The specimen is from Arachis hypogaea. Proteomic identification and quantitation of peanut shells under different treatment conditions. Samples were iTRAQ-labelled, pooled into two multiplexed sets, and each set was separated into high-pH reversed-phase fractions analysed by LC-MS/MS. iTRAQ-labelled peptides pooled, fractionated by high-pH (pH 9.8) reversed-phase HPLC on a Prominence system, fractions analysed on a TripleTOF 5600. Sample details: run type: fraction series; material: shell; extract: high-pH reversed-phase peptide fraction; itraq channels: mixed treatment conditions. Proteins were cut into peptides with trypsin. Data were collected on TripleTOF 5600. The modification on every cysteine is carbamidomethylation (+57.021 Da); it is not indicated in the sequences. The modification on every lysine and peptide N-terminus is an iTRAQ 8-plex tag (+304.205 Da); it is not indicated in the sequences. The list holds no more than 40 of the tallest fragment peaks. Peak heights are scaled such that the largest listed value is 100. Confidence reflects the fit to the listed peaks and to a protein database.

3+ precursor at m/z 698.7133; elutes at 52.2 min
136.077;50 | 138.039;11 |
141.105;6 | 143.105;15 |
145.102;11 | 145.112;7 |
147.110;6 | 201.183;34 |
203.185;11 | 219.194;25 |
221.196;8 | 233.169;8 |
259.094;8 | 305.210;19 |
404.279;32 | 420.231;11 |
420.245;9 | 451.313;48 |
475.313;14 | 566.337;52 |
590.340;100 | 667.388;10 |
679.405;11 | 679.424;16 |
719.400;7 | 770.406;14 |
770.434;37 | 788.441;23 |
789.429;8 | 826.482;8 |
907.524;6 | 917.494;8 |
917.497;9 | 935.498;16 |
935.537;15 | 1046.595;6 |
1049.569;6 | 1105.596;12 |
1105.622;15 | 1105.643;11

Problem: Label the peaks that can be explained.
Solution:
- 451.313: y1
- 566.337: y2
- 679.424: y3
- 826.482: y4
- 1046.595: y6
- 404.279: b1
- 475.313: b2
- 590.340: b3
- 788.441: b5
- 935.498: b6
- 1105.622: b8
- 770.434: b5-H2O
- 917.497: b6-H2O
- 136.077: Imm-Y
- 305.210: whole tag

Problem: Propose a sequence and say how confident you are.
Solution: VADPTFIGYFIDK (99%)

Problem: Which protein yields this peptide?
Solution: UDP-N-acetylglucosamine diphosphorylase (Ahy_A03g010383, A0A445DM35), residues 315 to 327; it is shared, with other genes numbering 1.

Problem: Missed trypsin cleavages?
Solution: Missed cleavages: none.